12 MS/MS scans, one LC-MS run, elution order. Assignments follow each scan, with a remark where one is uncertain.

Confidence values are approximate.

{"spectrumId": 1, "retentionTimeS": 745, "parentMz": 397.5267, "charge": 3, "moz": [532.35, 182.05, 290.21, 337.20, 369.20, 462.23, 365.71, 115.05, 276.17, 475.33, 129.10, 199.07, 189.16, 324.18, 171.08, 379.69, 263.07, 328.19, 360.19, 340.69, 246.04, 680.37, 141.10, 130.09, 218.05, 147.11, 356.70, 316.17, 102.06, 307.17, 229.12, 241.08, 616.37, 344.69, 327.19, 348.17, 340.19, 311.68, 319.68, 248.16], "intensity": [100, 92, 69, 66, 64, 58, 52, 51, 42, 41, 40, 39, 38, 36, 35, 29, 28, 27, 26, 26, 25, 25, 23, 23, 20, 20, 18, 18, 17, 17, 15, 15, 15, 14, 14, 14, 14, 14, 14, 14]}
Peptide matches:
1. EEVEK[GG]GETR - good
Formula: C47H79N15O21 | Calculated monoisotopic mass: 1189.5575 Da | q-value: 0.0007 | Measured neutral mass: 1189.558 Da | Residues whose order the peaks leave open: E1-K5, G6-E7, T8-R9
Explained peaks:
| m/z | ion |
|---|---|
| 462.23 | y4+ |
| 276.17 | y2+ |
| 102.06 | a1+ |
| 241.08 | b2-H2O+ |

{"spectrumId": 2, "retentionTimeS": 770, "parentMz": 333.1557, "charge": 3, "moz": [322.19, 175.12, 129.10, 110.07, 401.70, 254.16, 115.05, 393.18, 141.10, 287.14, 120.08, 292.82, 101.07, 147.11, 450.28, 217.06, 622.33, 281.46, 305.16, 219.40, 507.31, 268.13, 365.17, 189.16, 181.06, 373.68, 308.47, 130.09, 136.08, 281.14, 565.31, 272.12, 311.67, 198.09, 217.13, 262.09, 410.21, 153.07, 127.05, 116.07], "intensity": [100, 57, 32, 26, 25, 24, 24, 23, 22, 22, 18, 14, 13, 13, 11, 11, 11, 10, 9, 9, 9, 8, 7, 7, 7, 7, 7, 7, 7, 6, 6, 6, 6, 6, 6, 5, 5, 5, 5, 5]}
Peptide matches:
1. M[Oxidation]NGDK[GG]FR - firm
Formula: C40H64N14O14S | Calculated monoisotopic mass: 996.4447 Da | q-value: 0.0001 | Measured neutral mass: 996.445 Da | Residues whose order the peaks leave open: M1-N2, G3-K5
Explained peaks:
| m/z | ion |
|---|---|
| 322.19 | y2+ |
| 175.12 | y1+ |
| 120.08 | imm. F |
| 305.16 | y2-NH3+ |
| 198.09 | b2-CH4SO+ |
| 262.09 | b2+ |

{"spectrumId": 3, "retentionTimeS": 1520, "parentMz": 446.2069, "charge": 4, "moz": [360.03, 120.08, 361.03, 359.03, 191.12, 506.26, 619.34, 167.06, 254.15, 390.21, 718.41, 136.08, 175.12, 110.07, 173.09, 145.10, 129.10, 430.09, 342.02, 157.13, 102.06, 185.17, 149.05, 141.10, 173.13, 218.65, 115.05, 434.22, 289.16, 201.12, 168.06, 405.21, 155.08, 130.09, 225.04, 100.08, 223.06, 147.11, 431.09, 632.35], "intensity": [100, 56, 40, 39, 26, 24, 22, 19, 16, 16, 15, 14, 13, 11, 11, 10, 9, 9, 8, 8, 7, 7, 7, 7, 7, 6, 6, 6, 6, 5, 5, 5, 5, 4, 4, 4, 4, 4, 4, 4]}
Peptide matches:
1. AFNC[Carbamidomethyl]HVEYEK[GG]TNR - good
Formula: C75H112N24O25S | Calculated monoisotopic mass: 1780.7951 Da | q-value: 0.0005 | Measured neutral mass: 1780.798 Da | Residues whose order the peaks leave open: A1-E9
Explained peaks:
| m/z | ion |
|---|---|
| 120.08 | imm. F |
| 191.12 | a2+ |
| 390.21 | y3+ |
| 136.08 | imm. Y |
| 175.12 | y1+ |
| 110.07 | imm. H |
| 102.06 | imm. E |
| 289.16 | y2+ |
| 632.35 | y4+ |

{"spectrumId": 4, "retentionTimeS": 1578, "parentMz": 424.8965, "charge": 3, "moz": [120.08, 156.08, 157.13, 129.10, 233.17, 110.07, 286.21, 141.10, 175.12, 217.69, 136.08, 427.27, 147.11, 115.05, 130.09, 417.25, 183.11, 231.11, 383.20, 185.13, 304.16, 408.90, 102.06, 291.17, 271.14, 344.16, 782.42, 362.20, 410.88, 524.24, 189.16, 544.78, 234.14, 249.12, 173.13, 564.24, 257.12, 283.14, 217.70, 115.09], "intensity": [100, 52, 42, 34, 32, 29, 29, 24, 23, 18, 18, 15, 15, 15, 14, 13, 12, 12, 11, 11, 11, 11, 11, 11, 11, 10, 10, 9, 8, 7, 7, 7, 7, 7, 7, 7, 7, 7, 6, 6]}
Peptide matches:
1. ALK[GG]PANM[Oxidation]LER - firm
Formula: C53H93N17O17S | Calculated monoisotopic mass: 1271.6656 Da | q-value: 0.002 | Measured neutral mass: 1271.668 Da | Residues whose order the peaks leave open: A1-L2, P4-M7
Explained peaks:
| m/z | ion |
|---|---|
| 157.13 | a2+ |
| 175.12 | y1+ |
| 427.27 | b3+ |
| 417.25 | y3+ |
| 185.13 | b2+ |
| 304.16 | y2+ |
| 102.06 | imm. E |
| 782.42 | y7-CH4SO+ |
| 544.78 | y8++ |

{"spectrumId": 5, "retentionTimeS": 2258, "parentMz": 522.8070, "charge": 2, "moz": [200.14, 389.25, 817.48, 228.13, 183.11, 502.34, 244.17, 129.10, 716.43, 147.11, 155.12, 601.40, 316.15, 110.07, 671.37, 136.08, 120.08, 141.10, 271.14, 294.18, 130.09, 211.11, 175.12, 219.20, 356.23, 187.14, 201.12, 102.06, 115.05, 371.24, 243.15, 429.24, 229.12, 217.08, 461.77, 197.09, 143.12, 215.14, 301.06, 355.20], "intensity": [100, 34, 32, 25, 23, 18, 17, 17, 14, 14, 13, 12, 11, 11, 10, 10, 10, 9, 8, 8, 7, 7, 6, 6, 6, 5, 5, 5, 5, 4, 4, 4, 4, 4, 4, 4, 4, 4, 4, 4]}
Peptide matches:
1. NLTDVIK[GG]K - firm
Formula: C45H81N13O15 | Calculated monoisotopic mass: 1043.5975 Da | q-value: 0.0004 | Measured neutral mass: 1043.599 Da | Residues whose order the peaks leave open: N1-L2
Explained peaks:
| m/z | ion |
|---|---|
| 200.14 | a2+ |
| 389.25 | y2+ |
| 817.48 | y6+ |
| 228.13 | b2+ |
| 502.34 | y3+ |
| 129.10 | y1-H2O+ |
| 716.43 | y5+ |
| 147.11 | y1+ |
| 601.40 | y4+ |
| 316.15 | internal-TDV |
| 130.09 | y1-NH3+ |
| 211.11 | b2-NH3+ |
| 356.23 | internal-IK[GG] |
| 187.14 | internal-LT-CO |
| 371.24 | y2-H2O+ |
| 429.24 | internal-LTDV |
| 217.08 | internal-TD |
| 215.14 | internal-LT |

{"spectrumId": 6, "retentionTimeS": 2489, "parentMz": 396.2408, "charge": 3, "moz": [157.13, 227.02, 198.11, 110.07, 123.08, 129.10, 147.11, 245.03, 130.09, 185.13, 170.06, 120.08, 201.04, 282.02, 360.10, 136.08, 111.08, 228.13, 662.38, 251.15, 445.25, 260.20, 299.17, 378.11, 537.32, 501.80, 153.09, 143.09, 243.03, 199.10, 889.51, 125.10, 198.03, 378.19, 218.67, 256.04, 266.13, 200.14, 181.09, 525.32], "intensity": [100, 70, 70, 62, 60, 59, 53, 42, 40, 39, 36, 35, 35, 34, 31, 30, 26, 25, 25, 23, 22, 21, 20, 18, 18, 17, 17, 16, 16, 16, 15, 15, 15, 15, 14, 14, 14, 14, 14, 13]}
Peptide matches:
1. LALNLHQHLK - firm
Formula: C54H91N17O13 | Calculated monoisotopic mass: 1185.6982 Da | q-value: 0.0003 | Measured neutral mass: 1185.701 Da | Residues whose order the peaks leave open: N4-L5, Q7-H8
Explained peaks:
| m/z | ion |
|---|---|
| 157.13 | a2+ |
| 110.07 | imm. H |
| 129.10 | y1-H2O+ |
| 147.11 | y1+ |
| 130.09 | y1-NH3+ |
| 185.13 | b2+ |
| 662.38 | y5+ |
| 445.25 | y7++ |
| 260.20 | y2+ |
| 299.17 | internal-ALN |
| 537.32 | y9++ |
| 501.80 | y8++ |
| 889.51 | y7+ |
| 525.32 | y4+ |

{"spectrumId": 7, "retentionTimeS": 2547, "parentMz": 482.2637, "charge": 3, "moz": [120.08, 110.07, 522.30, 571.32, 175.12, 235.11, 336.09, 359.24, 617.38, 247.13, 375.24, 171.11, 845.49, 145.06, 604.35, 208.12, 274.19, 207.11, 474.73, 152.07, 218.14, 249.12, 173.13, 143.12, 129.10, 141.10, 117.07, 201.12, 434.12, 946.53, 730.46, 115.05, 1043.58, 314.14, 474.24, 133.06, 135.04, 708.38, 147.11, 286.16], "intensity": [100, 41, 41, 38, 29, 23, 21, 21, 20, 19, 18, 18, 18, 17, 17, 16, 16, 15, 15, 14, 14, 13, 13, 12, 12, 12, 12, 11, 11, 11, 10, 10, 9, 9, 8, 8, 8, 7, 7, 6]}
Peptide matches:
1. SGLGSPTDIK[GG]TVR - firm
Formula: C60H105N19O22 | Calculated monoisotopic mass: 1443.7682 Da | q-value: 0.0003 | Measured neutral mass: 1443.769 Da | Residues whose order the peaks leave open: S1-G2, L3-S5
Explained peaks:
| m/z | ion |
|---|---|
| 522.30 | y8++ |
| 175.12 | y1+ |
| 617.38 | y4+ |
| 375.24 | y3+ |
| 845.49 | y6+ |
| 145.06 | b2+ |
| 274.19 | y2+ |
| 117.07 | a2+ |
| 946.53 | y7+ |
| 730.46 | y5+ |
| 1043.58 | y8+ |
| 314.14 | internal-PTD |

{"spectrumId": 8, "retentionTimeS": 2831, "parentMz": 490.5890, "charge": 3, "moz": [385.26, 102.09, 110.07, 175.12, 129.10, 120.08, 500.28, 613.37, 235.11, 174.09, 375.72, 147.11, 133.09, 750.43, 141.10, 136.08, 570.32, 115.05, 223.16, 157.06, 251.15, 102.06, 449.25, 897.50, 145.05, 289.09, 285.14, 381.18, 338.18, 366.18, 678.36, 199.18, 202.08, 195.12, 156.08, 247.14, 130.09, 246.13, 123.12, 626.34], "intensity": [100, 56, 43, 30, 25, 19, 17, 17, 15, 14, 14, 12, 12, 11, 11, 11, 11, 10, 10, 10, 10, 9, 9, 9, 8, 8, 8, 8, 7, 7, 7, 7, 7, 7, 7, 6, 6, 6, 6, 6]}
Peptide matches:
1. NSEK[GG]FHIDPLR - firm
Formula: C64H100N20O20 | Calculated monoisotopic mass: 1468.7423 Da | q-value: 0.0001 | Measured neutral mass: 1468.745 Da | Residues whose order the peaks leave open: P9-L10
Explained peaks:
| m/z | ion |
|---|---|
| 385.26 | y3+ |
| 110.07 | imm. H |
| 175.12 | y1+ |
| 120.08 | imm. F |
| 500.28 | y4+ |
| 613.37 | y5+ |
| 174.09 | a2+ |
| 375.72 | y6++ |
| 750.43 | y6+ |
| 570.32 | y8++ |
| 223.16 | internal-HI-CO |
| 251.15 | internal-HI |
| 102.06 | imm. E |
| 449.25 | y7++ |
| 897.50 | y7+ |
| 285.14 | internal-FH |
| 366.18 | internal-HID |
| 678.36 | y10++ |
| 202.08 | b2+ |

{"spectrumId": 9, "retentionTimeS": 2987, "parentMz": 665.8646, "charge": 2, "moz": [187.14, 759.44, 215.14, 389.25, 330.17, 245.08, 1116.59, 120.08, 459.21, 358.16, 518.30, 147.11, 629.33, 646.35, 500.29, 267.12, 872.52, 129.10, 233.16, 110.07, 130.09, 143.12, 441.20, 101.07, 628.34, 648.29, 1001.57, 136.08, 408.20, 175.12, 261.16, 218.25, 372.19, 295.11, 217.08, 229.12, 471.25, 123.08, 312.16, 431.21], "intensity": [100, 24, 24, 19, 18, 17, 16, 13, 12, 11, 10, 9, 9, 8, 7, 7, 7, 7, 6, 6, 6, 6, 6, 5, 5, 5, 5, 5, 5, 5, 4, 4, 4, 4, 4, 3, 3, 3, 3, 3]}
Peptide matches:
1. TLDEILQEK[GG]K - firm
Formula: C57H99N15O21 | Calculated monoisotopic mass: 1329.7140 Da | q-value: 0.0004 | Measured neutral mass: 1329.715 Da | Residues whose order the peaks leave open: T1-L2
Explained peaks:
| m/z | ion |
|---|---|
| 187.14 | a2+ |
| 759.44 | y5+ |
| 215.14 | b2+ |
| 389.25 | y2+ |
| 330.17 | b3+ |
| 245.08 | internal-DE |
| 1116.59 | y8+ |
| 459.21 | b4+ |
| 358.16 | internal-LDE |
| 518.30 | y3+ |
| 147.11 | y1+ |
| 629.33 | y4-NH3+ |
| 646.35 | y4+ |
| 500.29 | y3-H2O+ |
| 872.52 | y6+ |
| 129.10 | y1-H2O+ |
| 130.09 | y1-NH3+ |
| 441.20 | b4-H2O+ |
| 101.07 | imm. Q |
| 628.34 | y4-H2O+ |
| 1001.57 | y7+ |
| 372.19 | internal-EK[GG] |
| 217.08 | internal-DE-CO |
| 229.12 | internal-LD |
| 471.25 | internal-LDEI |
| 312.16 | b3-H2O+ |
| 431.21 | a4+ |

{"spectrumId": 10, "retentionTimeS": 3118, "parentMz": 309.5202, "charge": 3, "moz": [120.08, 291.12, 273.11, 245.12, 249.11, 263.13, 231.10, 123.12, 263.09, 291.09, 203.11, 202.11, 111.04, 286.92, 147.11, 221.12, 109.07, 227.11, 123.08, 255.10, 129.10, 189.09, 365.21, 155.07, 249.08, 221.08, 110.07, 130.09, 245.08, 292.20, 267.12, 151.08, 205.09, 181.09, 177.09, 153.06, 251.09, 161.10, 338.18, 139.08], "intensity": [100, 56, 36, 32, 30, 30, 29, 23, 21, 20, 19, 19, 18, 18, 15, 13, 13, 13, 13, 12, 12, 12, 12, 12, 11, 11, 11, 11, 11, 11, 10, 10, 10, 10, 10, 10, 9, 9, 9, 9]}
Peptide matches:
1. FPSLHVVK - tentative
2. AAVGRPLDK - speculative
Measured neutral mass: 925.539 Da
Explained peaks for the first candidate:
| m/z | ion |
|---|---|
| 120.08 | imm. F |
| 147.11 | y1+ |
| 129.10 | y1-H2O+ |
| 110.07 | imm. H |
| 130.09 | y1-NH3+ |

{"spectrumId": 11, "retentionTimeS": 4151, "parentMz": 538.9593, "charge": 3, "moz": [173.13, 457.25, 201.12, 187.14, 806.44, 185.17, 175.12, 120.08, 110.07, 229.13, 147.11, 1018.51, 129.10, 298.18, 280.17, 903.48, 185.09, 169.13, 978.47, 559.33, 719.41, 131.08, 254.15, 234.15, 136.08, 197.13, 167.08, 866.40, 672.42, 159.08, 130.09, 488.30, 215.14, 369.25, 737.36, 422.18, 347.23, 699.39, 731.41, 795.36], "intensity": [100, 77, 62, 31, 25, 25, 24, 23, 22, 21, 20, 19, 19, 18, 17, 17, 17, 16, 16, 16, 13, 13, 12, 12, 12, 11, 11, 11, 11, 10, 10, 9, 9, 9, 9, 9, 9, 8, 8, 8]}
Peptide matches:
1. SIPSLVDGFK[GG]PGQR - firm
Formula: C71H115N21O22 | Calculated monoisotopic mass: 1613.8526 Da | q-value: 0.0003 | Measured neutral mass: 1613.856 Da | Residues whose order the peaks leave open: S1-I2, S4-V6, G8-F9, P11-Q13
Explained peaks:
| m/z | ion |
|---|---|
| 173.13 | a2+ |
| 457.25 | y4+ |
| 201.12 | b2+ |
| 175.12 | y1+ |
| 120.08 | imm. F |
| 229.13 | y4++ |
| 1018.51 | y8+ |
| 298.18 | b3+ |
| 280.17 | b3-H2O+ |
| 903.48 | y7+ |
| 185.09 | internal-PS |
| 167.08 | internal-PS-H2O |
| 699.39 | y5+ |

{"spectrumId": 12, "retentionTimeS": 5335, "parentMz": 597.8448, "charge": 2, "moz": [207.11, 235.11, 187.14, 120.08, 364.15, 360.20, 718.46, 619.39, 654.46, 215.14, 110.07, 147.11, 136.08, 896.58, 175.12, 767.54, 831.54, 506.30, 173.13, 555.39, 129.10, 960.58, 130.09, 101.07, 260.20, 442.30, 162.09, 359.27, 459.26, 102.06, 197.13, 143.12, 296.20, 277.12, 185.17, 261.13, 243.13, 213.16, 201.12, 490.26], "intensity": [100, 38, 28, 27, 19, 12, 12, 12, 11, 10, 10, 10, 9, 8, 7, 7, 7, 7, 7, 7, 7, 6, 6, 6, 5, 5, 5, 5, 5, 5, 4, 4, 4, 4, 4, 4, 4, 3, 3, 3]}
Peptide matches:
1. SFEIVIM[Oxidation]VLK - firm
Formula: C56H95N11O15S | Calculated monoisotopic mass: 1193.6730 Da | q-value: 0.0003 | Measured neutral mass: 1193.675 Da | Residues whose order the peaks leave open: S1-F2
Explained peaks:
| m/z | ion |
|---|---|
| 207.11 | a2+ |
| 235.11 | b2+ |
| 120.08 | imm. F |
| 364.15 | b3+ |
| 360.20 | internal-VIM[Oxidation] |
| 718.46 | y6+ |
| 619.39 | y5+ |
| 654.46 | y6-CH4SO+ |
| 215.14 | internal-EI-CO |
| 147.11 | y1+ |
| 896.58 | y8-CH4SO+ |
| 767.54 | y7-CH4SO+ |
| 831.54 | y7+ |
| 506.30 | y4+ |
| 555.39 | y5-CH4SO+ |
| 129.10 | y1-H2O+ |
| 960.58 | y8+ |
| 130.09 | y1-NH3+ |
| 260.20 | y2+ |
| 442.30 | y4-CH4SO+ |
| 359.27 | y3+ |
| 459.26 | internal-VIM[Oxidation]V |
| 102.06 | imm. E |
| 277.12 | internal-FE |
| 185.17 | internal-IV-CO |
| 261.13 | internal-IM[Oxidation] |
| 243.13 | internal-EI |
| 213.16 | internal-IV |

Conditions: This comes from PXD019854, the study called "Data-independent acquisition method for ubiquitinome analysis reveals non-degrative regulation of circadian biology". This sample is of Homo sapiens origin. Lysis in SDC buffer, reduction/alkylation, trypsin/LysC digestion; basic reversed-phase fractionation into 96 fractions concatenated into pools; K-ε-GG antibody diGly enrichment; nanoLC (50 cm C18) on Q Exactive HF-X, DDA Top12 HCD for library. Conditions of this sample: strain: U2OS; material: cells; treatment: MG132 (proteasome inhibitor); dose: 10 µM; time: 4 h; medium: DMEM with 10% fetal bovine serum; extract: diGly (K-ε-GG) antibody enrichment; fraction: pool P2. Digestion of the proteins employed trypsin. Peptide fragmentation: HCD.